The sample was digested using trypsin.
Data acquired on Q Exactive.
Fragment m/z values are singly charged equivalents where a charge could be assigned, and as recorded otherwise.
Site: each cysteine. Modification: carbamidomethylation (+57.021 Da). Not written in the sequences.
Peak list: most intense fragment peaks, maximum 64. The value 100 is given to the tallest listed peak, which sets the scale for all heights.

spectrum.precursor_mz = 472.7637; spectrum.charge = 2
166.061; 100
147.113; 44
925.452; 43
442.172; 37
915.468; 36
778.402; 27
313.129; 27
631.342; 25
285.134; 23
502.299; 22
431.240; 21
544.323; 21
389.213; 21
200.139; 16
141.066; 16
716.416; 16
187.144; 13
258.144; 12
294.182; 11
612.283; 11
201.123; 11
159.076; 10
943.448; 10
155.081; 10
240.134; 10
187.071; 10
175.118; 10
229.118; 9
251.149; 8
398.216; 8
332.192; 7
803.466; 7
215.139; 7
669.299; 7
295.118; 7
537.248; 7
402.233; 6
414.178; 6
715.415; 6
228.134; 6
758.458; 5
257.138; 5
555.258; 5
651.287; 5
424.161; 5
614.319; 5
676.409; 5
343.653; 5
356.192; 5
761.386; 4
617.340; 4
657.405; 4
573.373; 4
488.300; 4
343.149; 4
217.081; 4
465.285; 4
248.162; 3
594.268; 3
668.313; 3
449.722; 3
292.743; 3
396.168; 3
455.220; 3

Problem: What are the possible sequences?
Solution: ADTIIHFK
Reliability: confident, 99%
Runners-up: none found

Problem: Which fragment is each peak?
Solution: 147.113 [y1]; 159.076 [a2]; 187.071 [b2]; 294.182 [y2]; 431.240 [y3]; 544.323 [y4]; 657.405 [y5]; 758.458 [y6]